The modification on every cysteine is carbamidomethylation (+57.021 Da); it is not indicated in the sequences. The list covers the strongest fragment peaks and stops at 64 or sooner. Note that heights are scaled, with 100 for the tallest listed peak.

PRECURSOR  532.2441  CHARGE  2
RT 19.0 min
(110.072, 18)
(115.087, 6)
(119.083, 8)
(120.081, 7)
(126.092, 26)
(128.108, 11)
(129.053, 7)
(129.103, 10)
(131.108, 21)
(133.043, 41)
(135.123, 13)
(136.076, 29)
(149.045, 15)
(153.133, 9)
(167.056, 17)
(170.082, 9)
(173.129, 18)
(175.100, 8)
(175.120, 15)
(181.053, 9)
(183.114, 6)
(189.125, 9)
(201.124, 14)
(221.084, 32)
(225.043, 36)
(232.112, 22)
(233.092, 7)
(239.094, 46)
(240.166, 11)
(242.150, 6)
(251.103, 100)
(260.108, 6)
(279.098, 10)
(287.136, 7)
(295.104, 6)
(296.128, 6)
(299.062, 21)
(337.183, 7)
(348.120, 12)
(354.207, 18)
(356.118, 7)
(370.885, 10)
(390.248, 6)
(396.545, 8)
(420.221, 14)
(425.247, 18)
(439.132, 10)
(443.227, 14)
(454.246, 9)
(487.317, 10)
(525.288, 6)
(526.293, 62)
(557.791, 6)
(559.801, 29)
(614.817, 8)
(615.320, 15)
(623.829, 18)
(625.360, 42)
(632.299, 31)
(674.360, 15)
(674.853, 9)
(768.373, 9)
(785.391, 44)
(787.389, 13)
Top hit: DYCVTANSK[Label:13C(6)]
Confidence: secure
Also possible: none
Mods: a heavy SILAC label on K9
Formula: C37[13C]6H68N12O17S
Mass error: -1.0 ppm
Share of listed intensity explained: 39%
Bonds covered: 7 of 8
Protein: L-lactate dehydrogenase A chain (Ldha, P06151)
Organism: Mus musculus
Measured neutral mass: 1062.474 Da
Identified fragments:
| m/z | ion |
|---|---|
| 133.043 | imm(C(cam)) |
| 135.123 | y1-H2O+ |
| 136.076 | imm(Y) |
| 153.133 | y1+ |
| 240.166 | y2+ |
| 251.103 | a2+ |
| 279.098 | b2+ |
| 287.136 | int TAN |
| 337.183 | y3-NH3+ |
| 354.207 | y3+ |
| 425.247 | y4+ |
| 439.132 | b3+ |
| 526.293 | y5+ |
| 625.360 | y6+ |
| 768.373 | y7-NH3+ |
| 785.391 | y7+ |

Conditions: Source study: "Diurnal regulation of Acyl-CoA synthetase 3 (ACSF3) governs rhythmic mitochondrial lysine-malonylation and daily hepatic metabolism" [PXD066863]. Species of origin: Mus musculus. The study asks how the mitochondrial enzyme ACSF3 drives daily rhythms of protein lysine malonylation and hepatic metabolism. Livers from control shRNA and Acsf3 knockdown mice were collected around the clock, spiked with a common heavy SILAC liver reference, and malonylated peptides were enriched and quantified. Digested with trypsin. The peptide ions were fragmented by HCD; the mass spectrometer was Orbitrap Exploris 480.